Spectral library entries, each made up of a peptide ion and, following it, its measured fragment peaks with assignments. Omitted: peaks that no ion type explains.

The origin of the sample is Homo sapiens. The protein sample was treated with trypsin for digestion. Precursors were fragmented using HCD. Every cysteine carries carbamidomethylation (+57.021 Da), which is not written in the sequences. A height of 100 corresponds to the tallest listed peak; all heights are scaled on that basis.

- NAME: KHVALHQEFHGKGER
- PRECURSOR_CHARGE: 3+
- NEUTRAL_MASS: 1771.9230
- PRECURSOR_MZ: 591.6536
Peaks
mz:110.072; ab:100; label:immonium H
mz:175.120; ab:24; label:y1
mz:209.141; ab:18; label:HV-CO internal
mz:237.136; ab:21; label:HV internal
mz:248.150; ab:6; label:b2-H2O
mz:249.136; ab:7; label:b2-NH3
mz:266.128; ab:30; label:HQ internal
mz:266.163; ab:20; label:b2
mz:342.184; ab:6; label:y6++
mz:361.185; ab:11; label:y3
mz:365.230; ab:4; label:b3
mz:415.721; ab:11; label:y7++
mz:463.752; ab:5; label:b8-NH3++
mz:529.278; ab:5; label:y5-NH3
mz:535.760; ab:4; label:y9-NH3++
mz:546.301; ab:29; label:y5
mz:548.953; ab:93; label:y14+++
mz:585.978; ab:19; label:parent-NH3+++
mz:612.803; ab:28; label:y10++
mz:613.302; ab:32; label:y10++ 13C
mz:669.345; ab:15; label:y11++
mz:669.844; ab:15; label:y11++ 13C
mz:683.364; ab:24; label:y6
mz:686.404; ab:5; label:b6
mz:696.350; ab:4; label:y12-NH3++
mz:704.862; ab:71; label:y12++
mz:754.398; ab:68; label:y13++
mz:754.898; ab:76; label:y13++ 13C
mz:822.928; ab:26; label:y14++
mz:823.423; ab:32; label:y14++ 13C
mz:830.422; ab:16; label:y7
mz:959.474; ab:21; label:y8
mz:1087.531; ab:14; label:y9
mz:1224.591; ab:5; label:y10
mz:1225.589; ab:6; label:y10 13C
Confidence in the match: very strong, 99%